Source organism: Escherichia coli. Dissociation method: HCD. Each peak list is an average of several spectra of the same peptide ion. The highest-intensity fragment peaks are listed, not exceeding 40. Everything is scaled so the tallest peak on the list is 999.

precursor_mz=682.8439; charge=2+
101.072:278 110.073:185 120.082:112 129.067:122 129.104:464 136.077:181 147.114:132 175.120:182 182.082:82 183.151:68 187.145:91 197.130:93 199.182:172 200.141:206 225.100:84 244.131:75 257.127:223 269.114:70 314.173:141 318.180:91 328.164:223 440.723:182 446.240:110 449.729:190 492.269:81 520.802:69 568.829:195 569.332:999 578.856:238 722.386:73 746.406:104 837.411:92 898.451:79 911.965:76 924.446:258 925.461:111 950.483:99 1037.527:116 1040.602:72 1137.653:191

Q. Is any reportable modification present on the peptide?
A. The answer is no.

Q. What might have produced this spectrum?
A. GAQAISDYLGANGK
How sure: secure, 99%

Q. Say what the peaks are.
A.
101.072  a2
129.067  b2
129.104  y1-18
136.077  imm Y
147.114  y1
257.127  b3
318.180  y3
328.164  b4
446.240  y5
722.386  y7
837.411  y8
924.446  y9
925.461  y9+i
1037.527  y10

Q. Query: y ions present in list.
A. y1, y3, y5, y7, y8, y9 and y10.